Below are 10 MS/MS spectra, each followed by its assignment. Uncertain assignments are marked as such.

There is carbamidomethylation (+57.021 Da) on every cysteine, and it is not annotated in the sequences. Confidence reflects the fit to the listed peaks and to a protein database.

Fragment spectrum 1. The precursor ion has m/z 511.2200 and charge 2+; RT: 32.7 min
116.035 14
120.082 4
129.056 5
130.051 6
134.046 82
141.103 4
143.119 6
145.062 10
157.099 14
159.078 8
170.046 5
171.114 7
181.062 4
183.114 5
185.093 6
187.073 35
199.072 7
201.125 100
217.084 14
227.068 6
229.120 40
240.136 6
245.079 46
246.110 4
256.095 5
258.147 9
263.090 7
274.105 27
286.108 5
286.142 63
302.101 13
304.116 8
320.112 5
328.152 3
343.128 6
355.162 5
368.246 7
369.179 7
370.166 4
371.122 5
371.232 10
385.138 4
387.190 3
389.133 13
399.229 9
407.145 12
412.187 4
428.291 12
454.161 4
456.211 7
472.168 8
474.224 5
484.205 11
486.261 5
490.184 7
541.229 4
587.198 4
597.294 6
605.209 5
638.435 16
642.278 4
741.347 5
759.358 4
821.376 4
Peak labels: 116.035 y1-H2O | 134.046 y1 | 143.119 internal-LG-CO | 145.062 internal-SG | 159.078 internal-GE-CO | 171.114 internal-LG | 187.073 internal-GE | 199.072 internal-SE-H2O | 201.125 a2 | 217.084 internal-SE | 229.120 b2 | 245.079 y2-H2O | 256.095 internal-ESG-H2O | 258.147 a3 | 263.090 y2 | 274.105 internal-ESG | 286.108 internal-SES-H2O | 286.142 b3 | 302.101 y3-H2O | 304.116 internal-SES | 320.112 y3 | 371.232 a4 | 387.190 internal-GLSE | 389.133 y4-H2O | 399.229 b4 | 407.145 y4 | 486.261 b5 | 597.294 b6-H2O | 605.209 y6-H2O | 741.347 b8-H2O | 759.358 b8
ID: DLGLSESGED
Certainty: strong
Other possibilities: none found

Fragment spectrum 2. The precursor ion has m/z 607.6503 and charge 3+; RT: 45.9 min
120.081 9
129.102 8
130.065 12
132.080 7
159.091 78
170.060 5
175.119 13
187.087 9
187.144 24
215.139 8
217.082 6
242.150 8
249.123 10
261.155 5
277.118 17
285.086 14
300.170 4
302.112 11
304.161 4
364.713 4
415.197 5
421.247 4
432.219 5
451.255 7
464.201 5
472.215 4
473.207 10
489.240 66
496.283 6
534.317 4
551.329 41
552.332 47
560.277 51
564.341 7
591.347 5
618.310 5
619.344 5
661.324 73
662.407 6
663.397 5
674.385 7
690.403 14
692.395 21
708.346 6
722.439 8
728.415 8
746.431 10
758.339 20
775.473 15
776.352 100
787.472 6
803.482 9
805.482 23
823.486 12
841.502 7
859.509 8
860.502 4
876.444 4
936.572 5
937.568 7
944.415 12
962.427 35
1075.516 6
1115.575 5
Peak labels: 120.081 immonium F | 159.091 immonium W | 175.119 y1 | 187.144 internal-TL-CO | 215.139 internal-TL | 217.082 internal-DT | 242.150 internal-LQ | 300.170 internal-IW | 302.112 internal-WD | 304.161 y2 | 415.197 y3-NH3 | 421.247 b7-NH3²⁺ | 432.219 y3 | 472.215 y4-NH3 | 473.207 y8-NH3²⁺ | 489.240 y4 | 560.277 y5 | 661.324 y6 | 758.339 y7-H2O | 776.352 y7 | 944.415 y8-H2O | 962.427 y8 | 1075.516 y9
ID: RFVTLQIWDTAGQER selected as M+1
Certainty: moderate
Other possibilities: RFVTLQ(+0.98)IWDTAGQER, very weak
Deamidation and a 13C precursor both add about 1 Da.

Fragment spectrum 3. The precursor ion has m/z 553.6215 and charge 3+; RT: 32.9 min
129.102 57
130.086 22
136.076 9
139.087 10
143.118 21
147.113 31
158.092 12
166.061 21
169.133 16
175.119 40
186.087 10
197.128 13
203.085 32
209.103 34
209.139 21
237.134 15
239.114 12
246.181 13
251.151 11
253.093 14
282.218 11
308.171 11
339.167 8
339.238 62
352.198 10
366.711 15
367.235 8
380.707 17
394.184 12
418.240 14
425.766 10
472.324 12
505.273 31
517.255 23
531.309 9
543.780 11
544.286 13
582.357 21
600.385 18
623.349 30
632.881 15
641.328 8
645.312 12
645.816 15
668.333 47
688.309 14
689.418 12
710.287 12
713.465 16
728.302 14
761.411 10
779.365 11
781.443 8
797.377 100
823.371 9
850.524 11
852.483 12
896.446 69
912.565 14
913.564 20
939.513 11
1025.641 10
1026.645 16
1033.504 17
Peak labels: 136.076 immonium Y | 158.092 y1-NH3 | 175.119 y1 | 308.171 internal-AHV | 394.184 internal-NAAH | 418.240 y4 | 505.273 y5 | 517.255 y9²⁺ | 645.312 y12²⁺ | 645.816 y12²⁺ M+1 | 668.333 y6 | 779.365 y7-H2O | 797.377 y7 | 896.446 y8 | 1033.504 y9
ID: (+42.01)-ITINAAHVEYSTAAR
Certainty: very strong
Other possibilities: none found

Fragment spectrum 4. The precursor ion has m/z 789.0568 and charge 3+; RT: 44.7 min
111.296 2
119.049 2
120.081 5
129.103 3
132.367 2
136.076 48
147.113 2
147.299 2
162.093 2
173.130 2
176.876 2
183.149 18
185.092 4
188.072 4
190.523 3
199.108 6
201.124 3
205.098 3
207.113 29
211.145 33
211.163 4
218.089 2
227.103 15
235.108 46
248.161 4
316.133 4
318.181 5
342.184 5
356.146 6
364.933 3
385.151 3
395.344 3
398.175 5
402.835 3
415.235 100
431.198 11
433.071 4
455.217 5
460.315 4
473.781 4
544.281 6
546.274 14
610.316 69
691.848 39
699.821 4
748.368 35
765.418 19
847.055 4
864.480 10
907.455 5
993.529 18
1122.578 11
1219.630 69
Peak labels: 120.081 immonium F | 129.103 y1-H2O | 136.076 immonium Y | 147.113 y1 | 199.108 internal-PE-CO | 207.113 internal-SF-CO | 227.103 internal-PE | 235.108 internal-SF | 248.161 y2 | 356.146 internal-PEE | 398.175 internal-SFY | 455.217 internal-PEEV | 460.315 y4 | 610.316 y11²⁺ | 691.848 y12²⁺ | 765.418 y7 | 864.480 y8 | 993.529 y9 | 1122.578 y10 | 1219.630 y11
ID: (+42.01)-YKGETKSFYPEEVSSMVLTK
Certainty: strong
Other possibilities: none found

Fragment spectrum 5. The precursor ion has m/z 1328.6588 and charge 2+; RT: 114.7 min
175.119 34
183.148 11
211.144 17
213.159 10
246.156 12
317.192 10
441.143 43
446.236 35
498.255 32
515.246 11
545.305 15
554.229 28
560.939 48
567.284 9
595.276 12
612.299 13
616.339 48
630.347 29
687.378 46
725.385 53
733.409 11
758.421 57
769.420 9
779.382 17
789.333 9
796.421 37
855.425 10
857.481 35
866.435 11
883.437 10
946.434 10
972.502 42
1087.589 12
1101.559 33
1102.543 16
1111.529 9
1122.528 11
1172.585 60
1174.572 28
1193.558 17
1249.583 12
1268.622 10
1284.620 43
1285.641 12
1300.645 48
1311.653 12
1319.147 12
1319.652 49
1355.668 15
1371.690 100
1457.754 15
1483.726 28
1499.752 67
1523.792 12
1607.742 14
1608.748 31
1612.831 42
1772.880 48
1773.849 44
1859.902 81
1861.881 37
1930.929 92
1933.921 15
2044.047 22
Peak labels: 175.119 y1 | 183.148 a2 | 211.144 b2 | 246.156 y2 | 317.192 y3 | 446.236 y4 | 498.255 b5 | 545.305 y5 | 595.276 b6-NH3 | 612.299 b6 | 616.339 y6 | 687.378 y7 | 725.385 b7 | 758.421 y8 | 779.382 b8-NH3 | 796.421 b8 | 857.481 y9 | 866.435 b9-NH3 | 883.437 b9 | 972.502 y10 | 1101.559 y11 | 1172.585 y12 | 1284.620 b12 | 1300.645 y13 | 1319.147 p-H2O²⁺ | 1319.652 p-NH3²⁺ | 1355.668 b13 | 1371.690 y14 | 1483.726 b14 | 1499.752 y15 | 1612.831 y16 | 1772.880 y17 | 1859.902 y18 | 1930.929 y19 | 2044.047 y20
ID: PITGENLASCLQAQAEDVAAAVEAAR selected as M+1
Certainty: strong
Other possibilities: none found

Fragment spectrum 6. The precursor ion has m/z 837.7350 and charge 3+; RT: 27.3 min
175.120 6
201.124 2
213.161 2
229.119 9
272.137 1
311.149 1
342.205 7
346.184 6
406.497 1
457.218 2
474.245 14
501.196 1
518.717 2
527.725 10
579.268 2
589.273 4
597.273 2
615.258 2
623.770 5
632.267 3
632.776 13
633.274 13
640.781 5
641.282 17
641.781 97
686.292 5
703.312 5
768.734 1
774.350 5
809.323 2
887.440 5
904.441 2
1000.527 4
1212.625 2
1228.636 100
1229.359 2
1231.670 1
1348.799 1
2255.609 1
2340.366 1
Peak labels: 175.120 y1 | 201.124 internal-VE-CO | 229.119 internal-VE | 272.137 y2-NH3 | 342.205 internal-VEI | 346.184 y3 | 457.218 y4-NH3 | 474.245 y4 | 589.273 y5 | 686.292 y6-NH3 | 703.312 y6 | 774.350 y7 | 887.440 y8 | 1000.527 y9 | 1228.636 y11
ID: YSCVGVFQQGRVEILANDQGNR selected as M+1
Certainty: weak
Other possibilities: YSCVGVFQQ(+0.98)GRVEILANDQGNR, very weak; YSCVGVFQ(+0.98)QGRVEILANDQGNR, very weak

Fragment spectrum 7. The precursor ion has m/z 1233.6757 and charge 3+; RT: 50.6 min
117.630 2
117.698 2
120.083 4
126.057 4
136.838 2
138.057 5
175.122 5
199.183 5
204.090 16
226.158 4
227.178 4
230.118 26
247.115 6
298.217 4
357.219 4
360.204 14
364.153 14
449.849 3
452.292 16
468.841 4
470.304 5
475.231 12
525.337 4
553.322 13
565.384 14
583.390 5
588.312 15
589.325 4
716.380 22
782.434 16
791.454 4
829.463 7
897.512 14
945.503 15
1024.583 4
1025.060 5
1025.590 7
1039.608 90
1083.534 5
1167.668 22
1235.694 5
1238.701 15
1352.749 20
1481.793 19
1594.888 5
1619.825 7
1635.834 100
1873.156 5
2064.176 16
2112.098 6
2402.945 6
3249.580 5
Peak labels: 120.083 immonium F | 175.122 y1 | 199.183 internal-II-CO | 227.178 internal-II | 298.217 internal-IIA | 357.219 internal-IAAT | 360.204 y3 | 452.292 internal-QPIL | 475.231 y4 | 588.312 y5 | 716.380 y6 | 829.463 y7 | 1039.608 y9 | 1167.668 y10 | 1238.701 y11 | 1352.749 y12 | 1481.793 y13 | 1594.888 y14 | 2064.176 y19
ID: (+43.01)-SPYFKTIEDLRNKIIAATIENAQPILQIDNAR
Certainty: strong
Other possibilities: none found

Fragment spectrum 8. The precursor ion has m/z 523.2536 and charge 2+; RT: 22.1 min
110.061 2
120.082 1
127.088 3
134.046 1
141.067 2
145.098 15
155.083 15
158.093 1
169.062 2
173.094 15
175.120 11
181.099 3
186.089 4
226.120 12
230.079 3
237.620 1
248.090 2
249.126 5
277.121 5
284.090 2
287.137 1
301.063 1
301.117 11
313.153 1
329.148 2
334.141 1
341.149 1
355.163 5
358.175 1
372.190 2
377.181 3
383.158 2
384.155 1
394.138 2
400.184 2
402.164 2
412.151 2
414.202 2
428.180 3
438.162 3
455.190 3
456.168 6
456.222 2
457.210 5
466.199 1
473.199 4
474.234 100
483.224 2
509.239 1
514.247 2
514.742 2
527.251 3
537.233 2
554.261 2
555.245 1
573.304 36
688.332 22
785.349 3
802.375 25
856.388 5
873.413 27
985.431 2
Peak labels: 145.098 a2 | 155.083 b2-H2O | 158.093 y1-NH3 | 173.094 b2 | 175.120 y1 | 186.089 internal-AN | 226.120 b3-H2O | 230.079 internal-ND | 287.137 internal-TAN | 301.117 internal-AND | 329.148 internal-NDV | 341.149 b4-NH3 | 358.175 b4 | 377.181 y3 | 400.184 internal-ANDV | 402.164 internal-TAND | 455.190 b5-H2O | 456.222 y4-H2O | 457.210 y4-NH3 | 473.199 b5 | 474.234 y4 | 514.247 p-H2O²⁺ | 514.742 p-NH3²⁺ | 554.261 b6-H2O | 555.245 b6-NH3 | 573.304 y5 | 688.332 y6 | 785.349 y7-NH3 | 802.375 y7 | 856.388 y8-NH3 | 873.413 y8
ID: ATANDVPSDR
Certainty: very strong
Other possibilities: none found

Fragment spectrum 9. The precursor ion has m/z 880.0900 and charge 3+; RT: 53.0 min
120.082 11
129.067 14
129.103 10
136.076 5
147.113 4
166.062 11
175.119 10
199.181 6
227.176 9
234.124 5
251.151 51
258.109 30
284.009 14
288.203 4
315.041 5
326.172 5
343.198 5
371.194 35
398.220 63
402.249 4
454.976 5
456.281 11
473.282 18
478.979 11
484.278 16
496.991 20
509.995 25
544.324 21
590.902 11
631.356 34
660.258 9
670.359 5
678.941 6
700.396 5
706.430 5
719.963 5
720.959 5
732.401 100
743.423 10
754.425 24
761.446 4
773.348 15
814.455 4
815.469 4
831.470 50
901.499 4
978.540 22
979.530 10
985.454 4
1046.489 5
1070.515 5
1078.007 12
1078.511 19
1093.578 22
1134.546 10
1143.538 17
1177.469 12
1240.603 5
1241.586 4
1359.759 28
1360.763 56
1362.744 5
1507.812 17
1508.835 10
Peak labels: 120.082 immonium F | 129.067 b2 | 175.119 y1 | 199.181 internal-LI-CO | 227.176 internal-LI | 258.109 b3 | 288.203 y2 | 343.198 a4 | 371.194 b4 | 402.249 y3 | 456.281 a5 | 473.282 y4 | 484.278 b5 | 544.324 y5 | 631.356 y6 | 670.359 b6 | 732.401 y7 | 773.348 b14²⁺ | 814.455 y8-NH3 | 831.470 y8 | 978.540 y9 | 1078.007 y19²⁺ | 1078.511 y19²⁺ M+1 | 1093.578 y10 | 1134.546 y20²⁺ | 1143.538 b10 | 1240.603 b11
ID: GAELIWDKDDPSAM(+15.99)DFVTSAANLR
Certainty: very strong
Other possibilities: none found

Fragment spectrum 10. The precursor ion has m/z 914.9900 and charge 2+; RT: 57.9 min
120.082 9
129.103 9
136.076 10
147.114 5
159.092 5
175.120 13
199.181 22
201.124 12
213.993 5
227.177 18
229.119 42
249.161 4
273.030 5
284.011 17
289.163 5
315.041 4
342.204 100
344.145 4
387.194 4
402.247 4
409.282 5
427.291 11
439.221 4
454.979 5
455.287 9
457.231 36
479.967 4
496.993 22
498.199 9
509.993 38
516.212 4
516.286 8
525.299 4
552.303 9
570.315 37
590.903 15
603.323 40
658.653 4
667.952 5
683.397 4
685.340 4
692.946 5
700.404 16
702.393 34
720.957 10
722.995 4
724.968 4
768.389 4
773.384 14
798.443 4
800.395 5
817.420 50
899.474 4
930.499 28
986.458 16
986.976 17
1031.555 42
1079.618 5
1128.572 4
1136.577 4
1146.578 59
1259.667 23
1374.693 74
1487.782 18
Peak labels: 175.120 y1 | 199.181 internal-LI-CO | 201.124 a2 | 227.177 internal-LI | 229.119 b2 | 289.163 y2 | 342.204 b3 | 344.145 internal-DLD | 402.247 y3 | 427.291 a4 | 455.287 b4 | 457.231 internal-DLID | 516.286 y4 | 552.303 b5-H2O | 570.315 b5 | 603.323 y5 | 683.397 b6 | 702.393 y6 | 800.395 y7-NH3 | 817.420 y7 | 899.474 b8 | 930.499 y8 | 1031.555 y9 | 1128.572 y10-H2O | 1146.578 y10 | 1259.667 y11 | 1374.693 y12 | 1487.782 y13
ID: IDLIDLDTIDVSNLNR
Certainty: very strong
Other possibilities: none found

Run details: Organism: Homo sapiens. Fragmentation type: HCD.